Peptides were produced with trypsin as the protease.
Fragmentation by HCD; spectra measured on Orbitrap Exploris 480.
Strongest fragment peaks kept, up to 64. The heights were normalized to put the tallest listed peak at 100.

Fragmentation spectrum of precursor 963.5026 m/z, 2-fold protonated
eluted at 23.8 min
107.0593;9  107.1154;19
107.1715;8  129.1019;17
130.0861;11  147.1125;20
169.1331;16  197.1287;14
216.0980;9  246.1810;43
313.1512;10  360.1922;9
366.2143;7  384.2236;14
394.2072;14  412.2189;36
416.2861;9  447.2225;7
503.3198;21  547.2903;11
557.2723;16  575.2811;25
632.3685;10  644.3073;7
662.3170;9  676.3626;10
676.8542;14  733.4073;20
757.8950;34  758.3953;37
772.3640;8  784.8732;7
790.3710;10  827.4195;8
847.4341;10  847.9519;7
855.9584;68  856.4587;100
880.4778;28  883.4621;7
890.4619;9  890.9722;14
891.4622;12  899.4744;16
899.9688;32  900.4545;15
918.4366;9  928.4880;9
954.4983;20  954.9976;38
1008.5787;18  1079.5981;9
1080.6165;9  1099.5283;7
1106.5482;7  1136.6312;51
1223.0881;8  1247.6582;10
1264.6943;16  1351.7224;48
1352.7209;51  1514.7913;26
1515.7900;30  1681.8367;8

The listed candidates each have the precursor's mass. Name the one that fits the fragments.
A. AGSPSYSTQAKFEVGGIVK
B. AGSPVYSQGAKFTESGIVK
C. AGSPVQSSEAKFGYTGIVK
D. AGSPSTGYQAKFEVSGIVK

Answer: B (AGSPVYSQGAKFTESGIVK). Count of matched b and y ions: 8 for A, 25 for B, 11 for C and 9 for D.

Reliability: 0.99
Peaks accounted for:
856.4587 y16++ isotope
855.9584 y16++
1136.6312 y11+
1352.7209 y13+ isotope
1351.7224 y13+
246.1810 y2+
954.9976 precursor-NH3++
758.3953 y14++ isotope
412.2189 b5+
757.8950 y14++
899.9688 y17++ isotope
1515.7900 y14+ isotope
880.4778 y8+
1514.7913 y14+
575.2811 b6+
503.3198 y5+
733.4073 y7+
954.4983 precursor-H2O++
147.1125 y1+
1008.5787 y9+
129.1019 y1-H2O+
169.1331 PV-CO internal
1264.6943 y12+
557.2723 b6-H2O+
899.4744 y17++
384.2236 a5+
890.9722 y17-NH3++
197.1287 PV internal
394.2072 b5-H2O+
130.0861 y1-NH3+
547.2903 a6+
1247.6582 y12-NH3+
847.4341 y16-NH3++
790.3710 b8+
313.1512 b4+
632.3685 y6+
676.3626 y13++
416.2861 y4+
918.4366 b10+
662.3170 b7+
890.4619 b18++
216.0980 b3+
360.1922 PVY internal
1079.5981 y10+
772.3640 b8-H2O+
644.3073 b7-H2O+
447.2225 SPVY internal